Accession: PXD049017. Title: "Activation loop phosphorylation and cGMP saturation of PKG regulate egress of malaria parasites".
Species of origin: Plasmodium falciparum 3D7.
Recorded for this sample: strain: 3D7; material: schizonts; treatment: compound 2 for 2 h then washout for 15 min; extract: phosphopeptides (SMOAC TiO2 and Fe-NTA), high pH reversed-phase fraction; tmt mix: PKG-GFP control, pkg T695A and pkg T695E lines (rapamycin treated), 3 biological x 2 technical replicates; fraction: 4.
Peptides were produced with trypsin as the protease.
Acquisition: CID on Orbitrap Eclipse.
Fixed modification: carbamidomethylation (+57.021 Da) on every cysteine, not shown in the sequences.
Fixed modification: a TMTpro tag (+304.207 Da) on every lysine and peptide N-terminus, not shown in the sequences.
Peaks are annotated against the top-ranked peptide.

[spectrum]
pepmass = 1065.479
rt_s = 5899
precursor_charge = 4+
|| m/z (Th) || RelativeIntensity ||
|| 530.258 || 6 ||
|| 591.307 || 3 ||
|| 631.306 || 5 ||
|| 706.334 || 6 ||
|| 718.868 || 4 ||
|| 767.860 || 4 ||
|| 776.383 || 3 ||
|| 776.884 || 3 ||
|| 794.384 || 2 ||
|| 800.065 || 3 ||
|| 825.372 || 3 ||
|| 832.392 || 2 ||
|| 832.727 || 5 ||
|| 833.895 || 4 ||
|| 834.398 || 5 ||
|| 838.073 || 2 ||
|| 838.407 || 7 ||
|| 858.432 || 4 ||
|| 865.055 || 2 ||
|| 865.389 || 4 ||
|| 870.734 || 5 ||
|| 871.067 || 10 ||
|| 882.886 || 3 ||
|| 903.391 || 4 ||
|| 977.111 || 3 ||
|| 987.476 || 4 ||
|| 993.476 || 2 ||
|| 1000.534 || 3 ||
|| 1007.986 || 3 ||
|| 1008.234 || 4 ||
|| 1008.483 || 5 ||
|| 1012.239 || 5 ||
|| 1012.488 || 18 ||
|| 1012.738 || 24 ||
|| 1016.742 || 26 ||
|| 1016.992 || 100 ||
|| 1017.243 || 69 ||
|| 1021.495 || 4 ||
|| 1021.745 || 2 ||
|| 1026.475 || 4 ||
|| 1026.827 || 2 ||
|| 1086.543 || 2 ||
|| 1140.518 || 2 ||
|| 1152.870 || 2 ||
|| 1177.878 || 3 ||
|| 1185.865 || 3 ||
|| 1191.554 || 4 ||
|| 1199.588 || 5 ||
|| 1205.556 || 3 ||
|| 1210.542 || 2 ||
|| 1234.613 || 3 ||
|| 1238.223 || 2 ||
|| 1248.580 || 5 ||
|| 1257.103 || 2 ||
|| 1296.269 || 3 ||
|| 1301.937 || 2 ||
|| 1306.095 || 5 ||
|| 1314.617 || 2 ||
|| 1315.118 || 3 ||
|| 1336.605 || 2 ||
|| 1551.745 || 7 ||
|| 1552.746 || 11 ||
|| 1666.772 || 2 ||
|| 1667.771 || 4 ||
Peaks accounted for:
* 530.258 = y4
* 631.306 = y5
* 858.432 = y7
* 987.476 = y8
* 1086.543 = y9
* 1551.745 = y13
* 776.383 = y13²⁺
* 1666.772 = y14
* 833.895 = y14²⁺
* 832.392 = y18³⁺
* 870.734 = y19³⁺
* 591.307 = b3
* 706.334 = b4
* 767.860 = b8²⁺
* 825.372 = b9²⁺
* 882.886 = b10²⁺
* 865.055 = b14³⁺
* 903.391 = b15³⁺
* 718.868 = b8-H3PO4²⁺
* 776.884 = y13²⁺ isotope
* 832.727 = y18³⁺ isotope
* 834.398 = y14²⁺ isotope
* 865.389 = b14³⁺ isotope
* 871.067 = y19³⁺ isotope
* 1552.746 = y13 isotope
ID: NGDDNKS[Phospho]DDDNKS[Phospho]DDGNFFVENITPEER (90%)
Mods: phosphorylation on S7 and phosphorylation on S13 | Molecular formula: C153[13C]21H269N41[15N]6O72P2 | Calculated mass: 4257.8835 Da | Intensity explained: 24% | Bond coverage: 12 of 27 | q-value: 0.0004 | Measured neutral mass: 4257.887 Da | Order not shown by the fragments: N1-D3, N5-D8, N11-D14, G16-F19, N22-I23, P25-R28